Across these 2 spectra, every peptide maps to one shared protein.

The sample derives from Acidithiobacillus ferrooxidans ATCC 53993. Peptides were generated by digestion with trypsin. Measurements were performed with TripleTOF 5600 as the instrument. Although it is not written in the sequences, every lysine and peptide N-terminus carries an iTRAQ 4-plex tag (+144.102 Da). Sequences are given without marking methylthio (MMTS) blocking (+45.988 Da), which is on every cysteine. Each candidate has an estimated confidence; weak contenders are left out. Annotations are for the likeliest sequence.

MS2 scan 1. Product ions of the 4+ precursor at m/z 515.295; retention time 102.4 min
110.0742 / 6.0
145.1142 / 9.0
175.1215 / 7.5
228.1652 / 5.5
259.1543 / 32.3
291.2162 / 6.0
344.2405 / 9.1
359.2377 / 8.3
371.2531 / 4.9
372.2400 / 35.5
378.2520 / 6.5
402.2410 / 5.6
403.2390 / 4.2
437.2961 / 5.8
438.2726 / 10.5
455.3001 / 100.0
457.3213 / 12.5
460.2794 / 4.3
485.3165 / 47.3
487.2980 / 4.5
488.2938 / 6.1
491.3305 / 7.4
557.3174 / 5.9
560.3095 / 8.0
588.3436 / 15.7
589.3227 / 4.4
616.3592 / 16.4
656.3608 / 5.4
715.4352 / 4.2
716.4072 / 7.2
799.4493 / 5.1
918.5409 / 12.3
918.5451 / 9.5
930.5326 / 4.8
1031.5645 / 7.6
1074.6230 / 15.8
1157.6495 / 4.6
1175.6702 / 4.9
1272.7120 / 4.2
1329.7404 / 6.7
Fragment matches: {"y1": 175.1215, "y3": 359.2377, "y5": 589.3227, "y7": 918.5451, "y9": 1074.6230, "y10": 1175.6702, "y10++": 588.3436, "y11": 1272.7120, "y12": 1329.7404, "b1": 259.1543, "b2": 372.2400, "b3": 485.3165, "b4": 616.3592, "y10-H2O": 1157.6495, "a2": 344.2405, "a3": 457.3213, "internal GKTE": 560.3095}
Call: NILMIGPTGVGKTEIAR
Reliability: 0.99
Other possibilities: none

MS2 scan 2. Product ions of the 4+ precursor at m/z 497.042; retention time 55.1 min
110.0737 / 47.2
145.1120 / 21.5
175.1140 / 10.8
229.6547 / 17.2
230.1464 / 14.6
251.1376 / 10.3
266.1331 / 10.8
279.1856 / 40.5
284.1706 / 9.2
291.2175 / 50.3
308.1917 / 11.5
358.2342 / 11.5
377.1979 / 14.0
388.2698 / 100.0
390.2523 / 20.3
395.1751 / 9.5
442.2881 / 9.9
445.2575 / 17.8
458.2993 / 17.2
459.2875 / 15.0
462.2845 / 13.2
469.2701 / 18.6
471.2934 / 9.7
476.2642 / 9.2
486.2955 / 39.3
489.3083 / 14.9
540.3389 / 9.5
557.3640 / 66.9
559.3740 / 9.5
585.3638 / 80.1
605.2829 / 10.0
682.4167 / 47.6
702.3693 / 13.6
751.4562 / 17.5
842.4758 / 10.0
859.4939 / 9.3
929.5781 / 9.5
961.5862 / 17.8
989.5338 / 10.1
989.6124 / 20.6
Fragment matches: {"y1": 291.2175, "y2": 388.2698, "b2": 358.2342, "b3": 486.2955, "b4": 585.3638, "b5": 682.4167, "b8": 989.6124, "y6-NH3": 842.4758, "b3-NH3": 469.2701, "a3": 458.2993, "a4": 557.3640, "internal PPLH": 445.2575, "internal PLHQ": 476.2642, "Imm-H": 110.0737, "whole tag": 145.1120}
Call: RGQVPPPLHQEITPK
Reliability: 0.99
Other possibilities: none

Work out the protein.
ATP-dependent protease ATPase subunit HslU (hslU, B5ENS6).

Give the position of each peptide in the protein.
RGQVPPPLHQEITPK (37-51), NILMIGPTGVGKTEIAR (52-68).

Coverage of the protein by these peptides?
The coverage comes to 32 of 440 residues, or 7%.